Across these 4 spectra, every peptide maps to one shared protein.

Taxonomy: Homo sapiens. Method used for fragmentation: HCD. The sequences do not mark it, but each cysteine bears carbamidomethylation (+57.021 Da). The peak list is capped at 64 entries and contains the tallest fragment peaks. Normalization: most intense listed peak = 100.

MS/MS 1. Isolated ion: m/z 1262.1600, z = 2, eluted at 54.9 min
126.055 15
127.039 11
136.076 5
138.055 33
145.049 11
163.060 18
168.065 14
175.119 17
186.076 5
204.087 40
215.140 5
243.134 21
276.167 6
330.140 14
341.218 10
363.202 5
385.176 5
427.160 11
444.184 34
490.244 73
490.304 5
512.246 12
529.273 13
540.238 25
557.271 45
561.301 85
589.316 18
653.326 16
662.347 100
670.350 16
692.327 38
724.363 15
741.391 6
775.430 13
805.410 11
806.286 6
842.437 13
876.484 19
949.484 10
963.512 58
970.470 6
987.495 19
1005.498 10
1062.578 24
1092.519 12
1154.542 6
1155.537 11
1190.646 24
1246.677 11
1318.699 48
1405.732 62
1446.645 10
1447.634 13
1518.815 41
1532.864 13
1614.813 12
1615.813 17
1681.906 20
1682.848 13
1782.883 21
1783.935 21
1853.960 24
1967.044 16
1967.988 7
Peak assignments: y1 at 175.119, y2 at 276.167, y3 at 363.202, y5 at 561.301, y6 at 662.347, y7 at 775.430, y8 at 876.484, y9 at 963.512, y10 at 1062.578, y11 at 1190.646, y13 at 1318.699, y14 at 1405.732, y15 at 1518.815, y18 at 1853.960, y19 at 1967.044, b3 at 330.140, b4 at 444.184, b5 at 557.271, b6 at 670.350, b7 at 741.391, b8 at 842.437, b9 at 1005.498, b4-NH3 at 427.160, b5-NH3 at 540.238, b6-NH3 at 653.326, b7-NH3 at 724.363, b9-H2O at 987.495, a5 at 529.273, TI internal at 215.140, NIL internal at 341.218, immonium Y at 136.076
What it could be:
#1 NSQNILATYLSGAQVSTITPTSTR [near certain]

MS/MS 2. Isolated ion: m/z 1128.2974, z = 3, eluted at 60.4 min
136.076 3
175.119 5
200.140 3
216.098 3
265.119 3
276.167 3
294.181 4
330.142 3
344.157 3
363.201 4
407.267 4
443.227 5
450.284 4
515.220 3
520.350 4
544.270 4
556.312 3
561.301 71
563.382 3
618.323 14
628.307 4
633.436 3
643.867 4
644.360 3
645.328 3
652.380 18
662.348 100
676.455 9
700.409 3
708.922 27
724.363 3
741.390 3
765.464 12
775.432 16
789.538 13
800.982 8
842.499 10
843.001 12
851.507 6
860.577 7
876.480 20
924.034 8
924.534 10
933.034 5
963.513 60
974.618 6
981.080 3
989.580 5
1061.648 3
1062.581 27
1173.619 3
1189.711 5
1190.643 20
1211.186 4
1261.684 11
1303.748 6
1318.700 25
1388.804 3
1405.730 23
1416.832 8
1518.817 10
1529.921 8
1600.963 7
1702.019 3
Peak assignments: y1 at 175.119, y2 at 276.167, y3 at 363.201, y5 at 561.301, y6 at 662.348, y7 at 775.432, y8 at 876.480, y9 at 963.513, y10 at 1062.581, y11 at 1190.643, y12 at 1261.684, y13 at 1318.700, y14 at 1405.730, y15 at 1518.817, b4 at 450.284, b6 at 676.455, b7 at 789.538, b8 at 860.577, b9 at 974.618, b10 at 1061.648, b11 at 1189.711, b12 at 1303.748, b12^2 at 652.380, b13 at 1416.832, b13^2 at 708.922, b14 at 1529.921, b14^2 at 765.464, b15 at 1600.963, b15^2 at 800.982, b16 at 1702.019, b16^2 at 851.507, b17^2 at 933.034, b18^2 at 989.580, y5-NH3 at 544.270, y6-NH3 at 645.328, y11-NH3 at 1173.619, b12-NH3^2 at 643.867, b13-NH3^2 at 700.409, b16-H2O^2 at 842.499, b16-NH3^2 at 843.001, b17-H2O^2 at 924.034, b17-NH3^2 at 924.534, SQ internal at 216.098, TY internal at 265.119, PPV internal at 294.181, NSQ internal at 330.142, SGAQ internal at 344.157, PPVL internal at 407.267, SQNI internal at 443.227, PPVLL internal at 520.350, PPVLLI internal at 633.436, immonium Y at 136.076
What it could be:
#1 RPPVLLIANSQNILATYLSGAQVSTITPTSTR [near certain]

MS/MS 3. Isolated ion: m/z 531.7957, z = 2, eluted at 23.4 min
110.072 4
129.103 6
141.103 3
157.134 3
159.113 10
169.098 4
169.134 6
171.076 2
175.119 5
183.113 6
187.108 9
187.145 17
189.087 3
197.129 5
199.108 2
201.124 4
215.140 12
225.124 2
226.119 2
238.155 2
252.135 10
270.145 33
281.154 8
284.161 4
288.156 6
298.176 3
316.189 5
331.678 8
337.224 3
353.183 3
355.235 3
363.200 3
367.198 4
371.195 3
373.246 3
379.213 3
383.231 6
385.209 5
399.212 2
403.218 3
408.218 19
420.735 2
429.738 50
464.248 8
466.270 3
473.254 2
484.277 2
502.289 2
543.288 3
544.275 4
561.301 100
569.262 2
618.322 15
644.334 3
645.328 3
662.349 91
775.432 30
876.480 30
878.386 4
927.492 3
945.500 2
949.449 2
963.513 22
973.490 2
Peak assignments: y1 at 175.119, y3 at 363.200, y4 at 464.248, y5 at 561.301, y5^2 at 281.154, y6 at 662.349, y6^2 at 331.678, y7 at 775.432, y8 at 876.480, y9 at 963.513, b2 at 187.108, b3 at 288.156, b5 at 502.289, y5-H2O at 543.288, y5-NH3 at 544.275, y6-H2O at 644.334, y6-NH3 at 645.328, y7-H2O^2 at 379.213, y8-H2O^2 at 429.738, y9-H2O at 945.500, y9-H2O^2 at 473.254, b2-H2O at 169.098, b3-H2O at 270.145, b4-H2O at 383.231, b5-H2O at 484.277, a2 at 159.113, ST-H2O internal at 171.076, TI-CO internal at 187.145, ST internal at 189.087, TI-H2O internal at 197.129, TP internal at 199.108, TI internal at 215.140, TIT-H2O internal at 298.176, TIT internal at 316.189, STIT internal at 403.218
What it could be:
#1 VSTITPTSTR [near certain]

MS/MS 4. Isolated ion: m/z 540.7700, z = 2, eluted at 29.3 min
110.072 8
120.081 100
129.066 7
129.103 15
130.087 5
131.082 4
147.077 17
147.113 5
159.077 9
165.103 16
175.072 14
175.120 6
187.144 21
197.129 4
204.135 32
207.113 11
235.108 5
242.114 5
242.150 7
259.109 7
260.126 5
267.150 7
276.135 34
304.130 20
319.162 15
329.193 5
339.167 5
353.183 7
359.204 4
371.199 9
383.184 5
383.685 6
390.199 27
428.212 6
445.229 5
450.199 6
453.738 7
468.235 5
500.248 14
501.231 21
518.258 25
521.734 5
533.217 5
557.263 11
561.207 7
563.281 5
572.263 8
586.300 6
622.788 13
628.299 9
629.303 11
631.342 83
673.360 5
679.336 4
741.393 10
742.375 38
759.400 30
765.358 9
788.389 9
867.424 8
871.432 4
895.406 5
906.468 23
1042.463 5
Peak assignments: y1 at 147.113, y2 at 204.135, y3 at 319.162, y4 at 390.199, y5 at 518.258, y6 at 631.342, y7 at 759.400, y8 at 906.468, y8^2 at 453.738, b2 at 175.072, b4 at 450.199, b5 at 563.281, y1-H2O at 129.103, y1-NH3 at 130.087, y5-H2O at 500.248, y5-NH3 at 501.231, y7-H2O at 741.393, y7-NH3 at 742.375, y7-H2O^2 at 371.199, y8-NH3^2 at 445.229, b3-H2O at 304.130, a2 at 147.077, SF-CO internal at 207.113, SF internal at 235.108, QL internal at 242.150, FQ internal at 276.135, LQAD internal at 428.212, immonium F at 120.081
What it could be:
#1 SSFQLQADGK [near certain]

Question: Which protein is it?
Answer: Prolow-density lipoprotein receptor-related protein 1 (LRP1, Q07954).